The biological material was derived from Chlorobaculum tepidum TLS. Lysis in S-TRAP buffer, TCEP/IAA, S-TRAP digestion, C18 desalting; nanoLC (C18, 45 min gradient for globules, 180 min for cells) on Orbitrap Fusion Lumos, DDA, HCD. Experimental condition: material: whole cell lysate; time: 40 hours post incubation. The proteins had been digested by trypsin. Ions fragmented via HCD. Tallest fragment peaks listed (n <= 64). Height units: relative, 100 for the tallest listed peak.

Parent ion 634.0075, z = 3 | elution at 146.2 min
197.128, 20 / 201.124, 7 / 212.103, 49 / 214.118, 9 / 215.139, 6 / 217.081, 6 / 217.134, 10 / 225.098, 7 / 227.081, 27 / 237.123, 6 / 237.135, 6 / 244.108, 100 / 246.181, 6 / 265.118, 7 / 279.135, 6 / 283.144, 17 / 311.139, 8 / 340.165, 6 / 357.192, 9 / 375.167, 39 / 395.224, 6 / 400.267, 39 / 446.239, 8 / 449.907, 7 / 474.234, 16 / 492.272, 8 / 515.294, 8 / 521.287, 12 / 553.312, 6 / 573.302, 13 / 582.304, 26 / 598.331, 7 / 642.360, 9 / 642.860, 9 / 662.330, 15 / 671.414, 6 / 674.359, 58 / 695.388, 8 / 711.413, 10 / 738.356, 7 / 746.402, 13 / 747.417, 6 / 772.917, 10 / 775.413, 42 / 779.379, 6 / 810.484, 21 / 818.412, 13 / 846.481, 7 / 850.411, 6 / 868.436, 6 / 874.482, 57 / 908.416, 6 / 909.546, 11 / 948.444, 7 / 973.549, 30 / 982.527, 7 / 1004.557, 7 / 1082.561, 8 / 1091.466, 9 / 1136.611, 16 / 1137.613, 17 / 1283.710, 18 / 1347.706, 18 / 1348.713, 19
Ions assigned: y3 +PKR (400.27); y4 +D (515.29); y5 +M(+15.99) (662.33); y6 +I (775.41); y7 +V (874.48); y8 +V (973.55); y9 +Y (1136.61); y11 +PN (1347.71); y11++ (674.36); b2 +WG (244.11); b3 +I (357.19); b5 +PV (553.31); y5-CH4SO (598.33); y6-CH4SO (711.41); y7-CH4SO (810.48); y8-CH4SO (909.55); y11-CH4SO (1283.71); y11-CH4SO++ (642.36); b7-H2O (746.40); int. PV (197.13); int. PN (212.10); int. PNY (375.17); int. VPNY (474.23); int. PNYVV (573.30); y11-CH4SO++ isotope (642.86); y9 isotope (1137.61); y11 isotope (1348.71)
Putative IDs:
1) WGIPVPNYVVIM(+15.99)DPKR (99%)
Modifications: oxidation on M12
Molecular formula: C89H138N22O22S
Precursor mass error: -3.7 ppm
Share of listed intensity explained: 67%
Bonds covered: 10 of 15
Species: Chlorobaculum tepidum
Stretches of unproven order: W1-G2, P4-V5, P6-N7, P14-R16